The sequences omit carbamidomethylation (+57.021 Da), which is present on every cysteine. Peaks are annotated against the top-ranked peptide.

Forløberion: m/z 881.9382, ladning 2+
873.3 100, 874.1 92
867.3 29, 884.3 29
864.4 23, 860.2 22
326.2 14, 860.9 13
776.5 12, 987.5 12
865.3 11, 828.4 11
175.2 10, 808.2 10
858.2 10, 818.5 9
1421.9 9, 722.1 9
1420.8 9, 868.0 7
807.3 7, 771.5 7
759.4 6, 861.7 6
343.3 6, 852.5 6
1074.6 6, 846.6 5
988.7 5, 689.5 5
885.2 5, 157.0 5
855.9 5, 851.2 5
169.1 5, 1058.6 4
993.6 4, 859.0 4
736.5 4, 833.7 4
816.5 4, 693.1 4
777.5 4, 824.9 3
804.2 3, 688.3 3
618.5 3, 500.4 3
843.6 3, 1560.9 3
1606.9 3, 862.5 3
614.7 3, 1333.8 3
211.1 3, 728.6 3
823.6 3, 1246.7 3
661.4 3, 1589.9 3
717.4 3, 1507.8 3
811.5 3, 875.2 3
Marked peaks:
175.2 y1 +R
1074.6 y12
1507.8 y17
1606.9 y18 +V
689.5 b7
1058.6 b12
1246.7 b14 +ST
500.4 y5-17
688.3 y7-17
816.5 y9-17
1589.9 y18-17
661.4 a7
1560.9 a18
326.2 b3-17 or y3-17
776.5 y8 or b8
987.5 y11 or b11
1420.8 y16 or b16
873.3 precursor-18^2+
Rank 1: RVSSTSASPGGASTSSPAR
P(correct): 0.99
Formula: C69H119N25O29 | Calculated mass: 1761.8606 Da | Mass error: +0.7 ppm | Intensity explained: 33% | Bonds covered: 6 of 18 | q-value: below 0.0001 | Protein match: Uncharacterized protein (TGME49_225690, S8G5U5) | Position in protein: 848-866 | Measured neutral mass: 1761.862 Da | Stretches of unproven order: S3-A7, S8-A12, S13-T14, S15-A18

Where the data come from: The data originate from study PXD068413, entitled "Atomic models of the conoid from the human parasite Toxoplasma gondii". In terms of species, the sample is from Toxoplasma gondii. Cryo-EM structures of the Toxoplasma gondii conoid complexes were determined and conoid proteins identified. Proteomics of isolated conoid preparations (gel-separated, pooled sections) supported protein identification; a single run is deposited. Peptides were produced with trypsin as the protease. The mass spectrometer used for acquisition was Orbitrap Eclipse. Fragments were measured at unit resolution, so match them within 0.5 m/z.